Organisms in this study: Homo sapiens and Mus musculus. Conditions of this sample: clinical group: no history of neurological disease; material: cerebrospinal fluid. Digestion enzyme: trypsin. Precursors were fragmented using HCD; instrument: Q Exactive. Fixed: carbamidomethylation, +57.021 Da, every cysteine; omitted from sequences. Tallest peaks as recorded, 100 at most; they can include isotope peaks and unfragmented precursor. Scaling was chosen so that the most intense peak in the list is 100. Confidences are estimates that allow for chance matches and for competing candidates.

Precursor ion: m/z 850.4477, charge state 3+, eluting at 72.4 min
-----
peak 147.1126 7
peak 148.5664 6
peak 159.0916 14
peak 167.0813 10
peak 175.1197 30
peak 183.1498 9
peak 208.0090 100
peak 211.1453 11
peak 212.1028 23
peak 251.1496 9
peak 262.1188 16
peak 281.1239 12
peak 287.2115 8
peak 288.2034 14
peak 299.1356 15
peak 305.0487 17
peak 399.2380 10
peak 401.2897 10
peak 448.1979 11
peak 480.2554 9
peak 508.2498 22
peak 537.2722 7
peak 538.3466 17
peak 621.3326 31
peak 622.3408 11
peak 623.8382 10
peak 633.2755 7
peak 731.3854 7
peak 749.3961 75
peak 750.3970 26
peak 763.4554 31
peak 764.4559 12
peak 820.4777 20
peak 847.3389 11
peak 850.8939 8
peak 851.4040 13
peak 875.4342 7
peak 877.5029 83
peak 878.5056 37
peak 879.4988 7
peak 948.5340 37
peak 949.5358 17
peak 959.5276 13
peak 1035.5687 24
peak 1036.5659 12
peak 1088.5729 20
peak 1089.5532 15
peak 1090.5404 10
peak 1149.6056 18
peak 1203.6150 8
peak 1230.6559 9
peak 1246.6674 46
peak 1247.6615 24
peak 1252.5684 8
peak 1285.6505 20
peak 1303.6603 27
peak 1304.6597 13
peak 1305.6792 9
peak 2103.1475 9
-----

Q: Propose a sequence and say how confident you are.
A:
1. GAELHLQPLEGGTPNSAGGPGAHILR | 99%

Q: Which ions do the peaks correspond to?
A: [(175.12, "y1"), (183.15, "int. PL-CO"), (211.15, "int. PL"), (212.10, "int. PN"), (251.15, "int. LH"), (281.12, "int. PNS-H2O"), (288.20, "y2"), (299.14, "int. PNS"), (401.29, "y3"), (480.26, "a5"), (508.25, "b5"), (538.35, "y4"), (621.33, "b6"), (622.34, "b6+i"), (623.84, "y13²⁺"), (731.39, "y16²⁺"), (749.40, "b7"), (750.40, "b7+i"), (763.46, "y7"), (764.46, "y7+i"), (820.48, "y8"), (877.50, "y9"), (878.51, "y9+i"), (948.53, "y10"), (949.54, "y10+i"), (959.53, "b9"), (1035.57, "y11"), (1036.57, "y11+i"), (1088.57, "b10"), (1149.61, "y12"), (1246.67, "y13"), (1247.66, "y13+i"), (1285.65, "b13-H2O"), (1303.66, "b13"), (1304.66, "b13+i")]

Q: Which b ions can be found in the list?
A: b5, b6, b7, b9, b10 and b13.

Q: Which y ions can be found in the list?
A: y1, y2, y3, y4, y7, y8, y9, y10, y11, y12, y13 and y16.

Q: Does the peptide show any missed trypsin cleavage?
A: No.